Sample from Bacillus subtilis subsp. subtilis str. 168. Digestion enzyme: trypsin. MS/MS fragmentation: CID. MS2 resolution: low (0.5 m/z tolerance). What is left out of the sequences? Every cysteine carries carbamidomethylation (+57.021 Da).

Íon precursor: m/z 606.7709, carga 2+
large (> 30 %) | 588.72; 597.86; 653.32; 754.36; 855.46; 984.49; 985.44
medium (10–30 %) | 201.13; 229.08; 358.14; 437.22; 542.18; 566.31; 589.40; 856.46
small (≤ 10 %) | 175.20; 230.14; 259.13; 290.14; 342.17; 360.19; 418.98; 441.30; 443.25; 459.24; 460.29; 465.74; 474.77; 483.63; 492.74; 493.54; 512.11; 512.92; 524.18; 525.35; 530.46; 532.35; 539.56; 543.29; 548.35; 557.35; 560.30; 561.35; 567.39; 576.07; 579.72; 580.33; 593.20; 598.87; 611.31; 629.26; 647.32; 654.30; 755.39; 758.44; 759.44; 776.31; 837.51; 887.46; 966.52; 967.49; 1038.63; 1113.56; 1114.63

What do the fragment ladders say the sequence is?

The neutral mass calculated from the precursor m/z 606.7709 and charge 2+ is 1211.527 Da.

y series from the C-terminal end, starting value H2O + H+ (19.018):
y1 175.20: +156.18 = R
y2 290.14: +114.94 = D
y3 437.22: +147.08 = F
y4 566.31: +129.09 = E
y5 653.32: +87.01 = S
y6 754.36: +101.04 = T
y7 855.46: +101.10 = T
y8 984.49: +129.03 = E
y9 1113.56: +129.07 = E
Step from the last y ion to MH+: 98.97 = V

We read the b series from the N-terminus, starting from a proton (1.007):
b2 229.08: +228.07 = possibly D + L/I, or E + V, or M + P, or N + N (order not shown)
b3 358.14: +129.06 = E
b4 459.24: +101.10 = T
b5 560.30: +101.06 = T
b6 647.32: +87.02 = S
b7 776.31: +128.99 = E
From the last b ion to the whole peptide (MH+ - H2O): 418.21 = an unassigned stretch

The match is the peptide VEETTSEFDR. Its calculated mass is 1211.531 Da.

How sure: 99%
Identified fragments: 175.20: y1, 290.14: y2, 437.22: y3, 566.31: y4, 653.32: y5, 754.36: y6, 855.46: y7, 984.49: y8, 492.74: y8(2+), 1113.56: y9, 557.35: y9(2+), 229.08: b2, 358.14: b3, 459.24: b4, 560.30: b5, 647.32: b6, 776.31: b7, 966.52: y8-H2O, 441.30: b4-H2O, 542.18: b5-H2O, 629.26: b6-H2O, 758.44: b7-H2O, 201.13: a2, 532.35: a5, 597.86: precursor-H2O(2+), 460.29: b4+i, 561.35: b5+i, 567.39: y4+i, 654.30: y5+i, 755.39: y6+i, 759.44: b7-H2O+i, 856.46: y7+i, 985.44: y8+i, 1114.63: y9+i